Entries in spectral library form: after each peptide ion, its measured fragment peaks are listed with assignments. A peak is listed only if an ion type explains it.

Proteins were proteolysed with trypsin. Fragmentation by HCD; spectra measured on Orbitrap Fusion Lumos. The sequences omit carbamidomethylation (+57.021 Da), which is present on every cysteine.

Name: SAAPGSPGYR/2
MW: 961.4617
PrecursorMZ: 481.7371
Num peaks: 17
131.081 26 a2
136.075 4 immonium Y
155.081 5 PG internal
159.076 38 b2
175.118 12 y1
185.091 9 SP internal
230.112 14 b3
242.113 11 PGS internal
281.141 7 y5-18(2+)
358.179 5 y7-18(2+)
367.184 100 y7(2+)
402.703 10 y8(2+)
492.255 25 y4
579.287 10 y5
636.309 35 y6
733.361 89 y7
804.398 8 y8
How sure: 0.99

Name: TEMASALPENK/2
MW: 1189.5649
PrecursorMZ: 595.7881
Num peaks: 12
129.102 84 y1-18
130.086 12 y1-17
147.112 34 y1
203.102 60 a2
231.097 89 b2
261.156 15 y2
362.138 21 b3
487.250 100 y4
671.371 16 y6
758.404 39 y7
829.441 37 y8
960.480 52 y9
How sure: 0.99

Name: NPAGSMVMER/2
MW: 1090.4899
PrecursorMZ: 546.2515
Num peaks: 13
175.119 24 y1
195.076 12 b2-17
212.102 25 b2
266.113 16 b3-17
283.140 10 b3
435.201 20 y3
489.230 33 y9(2+)
534.269 22 y4
537.743 7 p-17(2+)
665.310 23 y5
752.341 18 y6
809.363 100 y7
880.400 48 y8
How sure: 0.99